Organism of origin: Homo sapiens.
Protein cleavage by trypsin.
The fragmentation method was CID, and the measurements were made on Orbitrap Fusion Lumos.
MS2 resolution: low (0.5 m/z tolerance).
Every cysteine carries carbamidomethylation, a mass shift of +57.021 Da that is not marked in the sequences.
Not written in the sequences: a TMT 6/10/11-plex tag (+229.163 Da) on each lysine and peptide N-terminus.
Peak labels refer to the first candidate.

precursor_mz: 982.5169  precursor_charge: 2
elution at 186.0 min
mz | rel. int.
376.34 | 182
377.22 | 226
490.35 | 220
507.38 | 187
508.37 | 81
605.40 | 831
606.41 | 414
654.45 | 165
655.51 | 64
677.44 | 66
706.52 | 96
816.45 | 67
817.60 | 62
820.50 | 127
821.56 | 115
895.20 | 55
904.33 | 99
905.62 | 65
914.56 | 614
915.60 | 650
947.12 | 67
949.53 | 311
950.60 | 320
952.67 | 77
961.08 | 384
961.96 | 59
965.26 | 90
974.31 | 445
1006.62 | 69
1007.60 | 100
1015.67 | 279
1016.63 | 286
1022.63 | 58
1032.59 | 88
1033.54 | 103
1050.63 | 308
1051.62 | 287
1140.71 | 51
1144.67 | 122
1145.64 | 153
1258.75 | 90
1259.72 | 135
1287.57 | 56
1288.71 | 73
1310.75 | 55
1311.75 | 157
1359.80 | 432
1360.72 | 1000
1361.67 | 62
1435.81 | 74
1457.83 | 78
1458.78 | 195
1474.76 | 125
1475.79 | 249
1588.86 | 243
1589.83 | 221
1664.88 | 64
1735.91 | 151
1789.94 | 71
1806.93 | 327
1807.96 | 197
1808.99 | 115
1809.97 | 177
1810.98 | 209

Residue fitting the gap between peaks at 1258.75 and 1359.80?
gap=101.05; residue=threonine (T); residue mass=101.05

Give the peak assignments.
y1 at 376.34 | y2 at 507.38 | y3 at 654.45 | y5 at 914.56 | y6 at 1015.67 | y7 at 1144.67 | y8 at 1258.75 | y9 at 1359.80 | y10 at 1474.76 | b1 at 377.22 | b2 at 490.35 | b3 at 605.40 | b4 at 706.52 | b5 at 820.50 | b6 at 949.53 | b7 at 1050.63 | b9 at 1310.75 | b11 at 1588.86 | b7-H2O at 1032.59 | b7-NH3 at 1033.54 | a7 at 1022.63 | b3 iso1 at 606.41 | y3 iso1 at 655.51 | b11 iso1 at 1589.83

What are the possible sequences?
FLDTNETPYFMK
Confidence: confident, 99%

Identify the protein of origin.
X-ray repair cross-complementing protein 5 (XRCC5, P13010), residues 623 to 634.

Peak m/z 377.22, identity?
m/z 377.22 is identified as b1, representing the first residue (F), charge 1+.